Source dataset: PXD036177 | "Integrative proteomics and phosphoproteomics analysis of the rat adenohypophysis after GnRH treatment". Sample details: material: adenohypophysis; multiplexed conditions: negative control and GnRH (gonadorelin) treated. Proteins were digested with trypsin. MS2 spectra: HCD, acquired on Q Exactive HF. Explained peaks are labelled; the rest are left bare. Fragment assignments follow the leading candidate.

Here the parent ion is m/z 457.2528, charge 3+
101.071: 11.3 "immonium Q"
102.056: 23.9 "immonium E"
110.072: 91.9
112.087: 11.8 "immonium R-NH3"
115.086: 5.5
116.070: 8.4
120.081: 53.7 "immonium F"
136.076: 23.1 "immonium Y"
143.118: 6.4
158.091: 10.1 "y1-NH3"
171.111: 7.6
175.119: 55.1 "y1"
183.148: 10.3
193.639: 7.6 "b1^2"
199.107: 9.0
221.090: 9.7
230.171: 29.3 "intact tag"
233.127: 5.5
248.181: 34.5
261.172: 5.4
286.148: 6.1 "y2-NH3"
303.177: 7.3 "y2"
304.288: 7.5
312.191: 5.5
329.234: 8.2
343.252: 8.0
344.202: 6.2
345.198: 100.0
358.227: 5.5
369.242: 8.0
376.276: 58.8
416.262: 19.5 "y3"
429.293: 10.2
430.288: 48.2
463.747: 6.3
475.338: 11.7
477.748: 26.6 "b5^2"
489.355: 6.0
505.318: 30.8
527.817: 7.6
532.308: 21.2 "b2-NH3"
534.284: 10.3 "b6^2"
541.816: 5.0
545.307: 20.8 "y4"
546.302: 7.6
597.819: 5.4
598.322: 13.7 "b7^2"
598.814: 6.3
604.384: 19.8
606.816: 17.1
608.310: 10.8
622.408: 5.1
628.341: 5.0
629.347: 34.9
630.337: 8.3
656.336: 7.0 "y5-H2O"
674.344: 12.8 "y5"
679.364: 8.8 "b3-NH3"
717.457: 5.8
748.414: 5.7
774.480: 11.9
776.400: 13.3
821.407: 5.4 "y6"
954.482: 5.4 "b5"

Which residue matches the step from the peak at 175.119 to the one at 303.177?
Taking the difference yields 128.058, in agreement with glutamine (Q), residue mass 128.059.

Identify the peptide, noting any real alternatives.
[TMT6plex]-RYFEEIQR (prob. 0.99)

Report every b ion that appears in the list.
b1, b5, b6 and b7.

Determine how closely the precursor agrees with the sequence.
Theoretical m/z = 457.2524, thus error = +0.9 ppm.

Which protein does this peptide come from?
Nuclear receptor coactivator 5 (Ncoa5, A0A8I6AHM9), residues 190 to 197.

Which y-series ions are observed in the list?
y1, y2, y3, y4, y5 and y6.